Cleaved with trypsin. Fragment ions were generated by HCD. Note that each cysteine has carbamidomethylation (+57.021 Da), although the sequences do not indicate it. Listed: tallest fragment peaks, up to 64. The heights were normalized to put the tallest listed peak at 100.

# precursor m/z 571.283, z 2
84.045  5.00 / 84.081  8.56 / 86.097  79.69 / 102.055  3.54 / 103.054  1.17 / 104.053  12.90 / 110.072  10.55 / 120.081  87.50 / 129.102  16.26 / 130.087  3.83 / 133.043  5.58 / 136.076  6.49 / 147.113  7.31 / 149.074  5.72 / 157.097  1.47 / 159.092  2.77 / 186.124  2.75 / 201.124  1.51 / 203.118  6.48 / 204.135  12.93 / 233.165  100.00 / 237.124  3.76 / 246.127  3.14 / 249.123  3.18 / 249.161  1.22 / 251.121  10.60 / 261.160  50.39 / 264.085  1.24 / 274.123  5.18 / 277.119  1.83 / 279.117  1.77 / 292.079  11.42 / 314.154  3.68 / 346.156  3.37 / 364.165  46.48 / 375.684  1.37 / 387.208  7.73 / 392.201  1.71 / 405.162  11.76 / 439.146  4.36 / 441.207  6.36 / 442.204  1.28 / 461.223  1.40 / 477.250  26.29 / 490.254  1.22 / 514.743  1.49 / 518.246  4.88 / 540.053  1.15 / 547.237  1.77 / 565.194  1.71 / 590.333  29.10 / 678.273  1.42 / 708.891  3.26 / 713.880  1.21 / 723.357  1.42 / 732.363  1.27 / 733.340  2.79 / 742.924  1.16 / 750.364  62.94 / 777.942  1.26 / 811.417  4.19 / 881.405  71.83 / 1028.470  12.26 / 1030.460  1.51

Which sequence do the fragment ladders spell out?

The precursor at m/z 571.283 with charge 2+ has a neutral mass of 1140.551 Da.

y series, reading in from the C-terminus, initial value water plus a proton (19.018):
y1 147.113: +128.095 = K
y2 204.135: +57.022 = G
y3 364.165: +160.030 = C(+57.02)
y4 477.250: +113.085 = L/I
y5 590.333: +113.083 = L/I
y6 750.364: +160.031 = C(+57.02)
y7 881.405: +131.041 = M
y8 1028.470: +147.065 = F
Subtract the last y ion from the whole peptide (MH+): 113.09 = L/I

Starting from a proton (1.007), the b series reads from the N-terminus:
b2 261.160: +260.153 = possibly F + L/I
b3 392.201: +131.041 = M

Calculated mass 1140.549 Da; matched peptide LFMCLLCGK. These steps cannot tell L from I.

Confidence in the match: very high
Peak assignments:
* 147.11 = y1 +K
* 204.14 = y2 +G
* 364.17 = y3 +C
* 477.25 = y4 +L
* 590.33 = y5 +L
* 750.36 = y6 +C
* 375.68 = y6++
* 881.41 = y7 +M
* 441.21 = y7++
* 1028.47 = y8 +F
* 514.74 = y8++
* 261.16 = b2 +LF
* 392.20 = b3 +M
* 129.10 = y1-H2O
* 130.09 = y1-NH3
* 186.12 = y2-H2O
* 346.16 = y3-H2O
* 733.34 = y6-NH3
* 233.17 = a2
* 246.13 = int CL-CO
* 251.12 = int FM-CO
* 264.09 = int MC-CO
* 274.12 = int CL
* 279.12 = int FM
* 292.08 = int MC
* 387.21 = int CLL
* 405.16 = int MCL
* 439.15 = int FMC
* 518.25 = int MCLL
* 547.24 = int CLLC
* 84.08 = immonium K-NH3
* 86.10 = immonium L/I
* 104.05 = immonium M
* 120.08 = immonium F
* 133.04 = immonium C(cam)